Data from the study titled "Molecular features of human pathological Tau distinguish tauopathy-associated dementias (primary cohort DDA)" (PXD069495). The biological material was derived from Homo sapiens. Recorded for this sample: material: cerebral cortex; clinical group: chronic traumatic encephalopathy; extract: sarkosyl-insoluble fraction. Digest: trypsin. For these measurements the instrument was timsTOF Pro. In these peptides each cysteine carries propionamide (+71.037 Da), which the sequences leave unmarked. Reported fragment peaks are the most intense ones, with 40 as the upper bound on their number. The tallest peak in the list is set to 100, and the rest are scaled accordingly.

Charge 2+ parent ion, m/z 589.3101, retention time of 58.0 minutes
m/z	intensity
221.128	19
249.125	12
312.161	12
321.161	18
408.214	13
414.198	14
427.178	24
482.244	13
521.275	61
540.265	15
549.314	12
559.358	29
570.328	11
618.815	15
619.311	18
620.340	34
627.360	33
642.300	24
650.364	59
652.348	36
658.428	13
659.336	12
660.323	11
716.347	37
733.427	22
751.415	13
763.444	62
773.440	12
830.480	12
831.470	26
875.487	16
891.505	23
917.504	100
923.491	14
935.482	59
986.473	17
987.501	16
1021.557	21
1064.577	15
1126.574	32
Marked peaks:
- 321.161: y2 +CK
- 521.275: y4 +SI
- 620.340: y5 +V
- 733.427: y6 +L
- 935.482: y8 +SD
- 312.161: b3-H2O
- 427.178: b4-H2O
- 540.265: b5-H2O
Sequence: ELSDLVSICK
Est. probability: 0.99
Mods: only the fixed ones
Molecular formula: C50H88N12O18S
Monoisotopic mass: 1176.6060 Da
Bonds covered: 5 of 9
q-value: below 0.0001
From protein: Inactive phospholipase C-like protein 1 (PLCL1, Q15111)
Taxon: Homo sapiens
Neutral mass: 1176.606 Da
Likely also present: SAEQLTNFLR/2 at m/z 589.81, with y4 549.314, y5 650.364, y6 763.444, y7 891.505